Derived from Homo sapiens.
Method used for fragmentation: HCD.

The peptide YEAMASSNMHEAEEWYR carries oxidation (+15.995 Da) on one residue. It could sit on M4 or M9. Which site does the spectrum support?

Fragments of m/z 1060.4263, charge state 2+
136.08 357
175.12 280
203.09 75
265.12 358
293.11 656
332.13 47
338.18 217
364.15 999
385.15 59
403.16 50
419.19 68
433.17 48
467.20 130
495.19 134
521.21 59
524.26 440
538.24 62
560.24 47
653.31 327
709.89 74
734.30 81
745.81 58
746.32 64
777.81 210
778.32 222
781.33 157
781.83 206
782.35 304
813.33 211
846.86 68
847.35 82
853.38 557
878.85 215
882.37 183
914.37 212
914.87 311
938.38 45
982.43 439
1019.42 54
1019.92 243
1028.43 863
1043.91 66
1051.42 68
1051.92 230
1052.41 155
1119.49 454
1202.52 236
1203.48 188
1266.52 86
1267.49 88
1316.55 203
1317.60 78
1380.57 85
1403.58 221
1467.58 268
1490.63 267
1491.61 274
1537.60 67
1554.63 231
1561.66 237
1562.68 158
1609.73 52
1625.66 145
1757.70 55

The modification sits at M9, so the peptide is YEAMASSNM[+15.9949]HEAEEWYR. Localization to M9 is in line with y13++ at 813.33, y11+ at 1467.58 and y12+ at 1554.63; localization to M4 is not.

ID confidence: very strong
Fragment annotation: 136.08 is imm(Y), 175.12 is y1+, 203.09 is AM internal, 265.12 is a2+, 293.11 is b2+, 332.13 is EAM internal, 338.18 is y2+, 364.15 is b3+, 403.16 is EAMA internal, 467.20 is a4+, 495.19 is b4+, 524.26 is y3+, 560.24 is y8++, 653.31 is y4+, 734.30 is y11++, 777.81 is y12++, 781.33 is y13-CH4SO++, 781.83 is y13-CH4SO++ 13C, 782.35 is y5+, 813.33 is y13++, 846.86 is y14-CH4SO++, 853.38 is y6+, 878.85 is y14++, 882.37 is y15-CH4SO++, 914.37 is y15++, 914.87 is y15++ 13C, 982.43 is y7+, 1028.43 is p-CH4SO++, 1051.42 is p-H2O++, 1051.92 is p-NH3++, 1119.49 is y8+, 1202.52 is y9-CH4SO+, 1203.48 is b11-CH4SO+, 1266.52 is y9+, 1267.49 is b11+, 1380.57 is y10+, 1467.58 is y11+, 1490.63 is y12-CH4SO+, 1537.60 is y12-NH3+, 1554.63 is y12+, 1561.66 is y13-CH4SO+, 1625.66 is y13+